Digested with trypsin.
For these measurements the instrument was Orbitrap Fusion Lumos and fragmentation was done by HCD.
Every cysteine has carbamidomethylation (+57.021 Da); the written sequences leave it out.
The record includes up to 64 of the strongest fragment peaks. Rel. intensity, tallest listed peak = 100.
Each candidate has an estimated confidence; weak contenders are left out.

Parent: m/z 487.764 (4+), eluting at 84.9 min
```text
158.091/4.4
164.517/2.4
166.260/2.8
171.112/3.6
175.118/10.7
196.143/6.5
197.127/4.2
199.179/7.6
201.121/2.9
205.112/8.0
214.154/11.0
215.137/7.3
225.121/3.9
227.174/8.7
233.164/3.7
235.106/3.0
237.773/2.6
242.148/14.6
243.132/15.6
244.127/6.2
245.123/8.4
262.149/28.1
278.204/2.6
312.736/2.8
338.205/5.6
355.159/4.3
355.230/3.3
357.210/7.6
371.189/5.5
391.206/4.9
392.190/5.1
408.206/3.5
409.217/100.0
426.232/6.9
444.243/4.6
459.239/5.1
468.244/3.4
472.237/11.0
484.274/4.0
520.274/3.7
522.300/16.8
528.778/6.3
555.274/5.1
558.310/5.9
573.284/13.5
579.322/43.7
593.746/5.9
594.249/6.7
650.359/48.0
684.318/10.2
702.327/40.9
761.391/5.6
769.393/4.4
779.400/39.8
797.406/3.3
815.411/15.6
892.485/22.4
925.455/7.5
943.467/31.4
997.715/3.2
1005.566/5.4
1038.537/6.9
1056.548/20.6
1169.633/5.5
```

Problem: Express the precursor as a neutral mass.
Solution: Evaluating 4 × (m/z − 1.00728) gives 1947.027 Da.

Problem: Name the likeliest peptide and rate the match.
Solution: KDLSEELQILEAGLFSR [0.99]

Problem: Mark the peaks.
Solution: 158.091 is y1-NH3+ | 171.112 is internal GL | 175.118 is y1+ | 199.179 is internal IL-CO | 201.121 is internal LS | 205.112 is y3++ | 214.154 is internal LQ-CO | 215.137 is internal EL-CO | 225.121 is internal EL-H2O | 227.174 is internal IL | 235.106 is internal FS | 242.148 is internal LQ | 243.132 is internal EL | 244.127 is b2+ | 245.123 is y2-NH3+ | 262.149 is y2+ | 355.230 is internal LQI | 357.210 is b3+ | 371.189 is internal ELQ | 391.206 is y3-H2O+ | 392.190 is y3-NH3+ | 408.206 is b7++ | 409.217 is y3+ | 426.232 is b4-H2O+ | 444.243 is b4+ | 472.237 is b8++ | 484.274 is internal ELQI | 522.300 is y4+ | 528.778 is b9++ | 555.274 is b5-H2O+ | 558.310 is y10-H2O++ | 573.284 is b5+ | 579.322 is y5+ | 650.359 is y6+ | 684.318 is b6-H2O+ | 702.327 is b6+ | 761.391 is y7-H2O+ | 779.400 is y7+ | 797.406 is b7-H2O+ | 815.411 is b7+ | 892.485 is y8+ | 925.455 is b8-H2O+ | 943.467 is b8+ | 1005.566 is y9+ | 1038.537 is b9-H2O+ | 1056.548 is b9+ | 1169.633 is b10+

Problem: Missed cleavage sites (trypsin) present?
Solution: 1, located after K1.

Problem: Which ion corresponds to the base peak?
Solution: m/z 409.217, ion y3+, the last 3 residues (FSR), charge 1+.

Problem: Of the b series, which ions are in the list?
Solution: b2, b3, b4, b5, b6, b7, b8, b9 and b10.

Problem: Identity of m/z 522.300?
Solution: m/z 522.300 is identified as y4+, representing the last 4 residues (LFSR), charge 1+.